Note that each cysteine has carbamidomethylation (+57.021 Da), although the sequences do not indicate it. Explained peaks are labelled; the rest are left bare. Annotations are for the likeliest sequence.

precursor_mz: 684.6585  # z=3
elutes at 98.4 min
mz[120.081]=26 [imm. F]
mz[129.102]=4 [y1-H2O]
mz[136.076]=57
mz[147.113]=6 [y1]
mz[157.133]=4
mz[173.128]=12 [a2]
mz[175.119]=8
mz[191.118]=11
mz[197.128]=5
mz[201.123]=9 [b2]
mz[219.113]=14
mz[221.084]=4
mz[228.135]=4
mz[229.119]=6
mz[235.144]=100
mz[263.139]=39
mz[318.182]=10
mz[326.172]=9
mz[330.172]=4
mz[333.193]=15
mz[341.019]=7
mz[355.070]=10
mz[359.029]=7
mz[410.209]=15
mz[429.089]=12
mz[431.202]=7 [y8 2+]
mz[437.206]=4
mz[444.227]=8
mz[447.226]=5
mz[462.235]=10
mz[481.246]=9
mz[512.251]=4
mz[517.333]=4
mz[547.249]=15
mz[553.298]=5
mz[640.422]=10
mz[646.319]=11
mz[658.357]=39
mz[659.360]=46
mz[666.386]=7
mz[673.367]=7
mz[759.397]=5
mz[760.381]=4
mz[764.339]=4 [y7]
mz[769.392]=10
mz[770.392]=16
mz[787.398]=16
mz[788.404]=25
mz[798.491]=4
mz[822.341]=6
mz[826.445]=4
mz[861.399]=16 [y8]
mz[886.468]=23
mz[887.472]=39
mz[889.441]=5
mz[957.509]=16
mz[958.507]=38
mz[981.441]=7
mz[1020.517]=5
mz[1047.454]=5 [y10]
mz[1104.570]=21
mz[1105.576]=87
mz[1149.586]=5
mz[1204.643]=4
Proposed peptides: {"SLCFDVLAVGEPGESSEQK": "very likely"}
PTMs: only the fixed ones | Formula: C87H138N22O33S | Monoisotopic mass: 2050.9517 Da | Residues the ladder does not order: S1-L2, C3-V9, G10-E11, G13-Q18

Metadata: Organism: Mycobacterium tuberculosis H37Rv. Proteins were cut into peptides with trypsin. Spectra from Orbitrap Eclipse.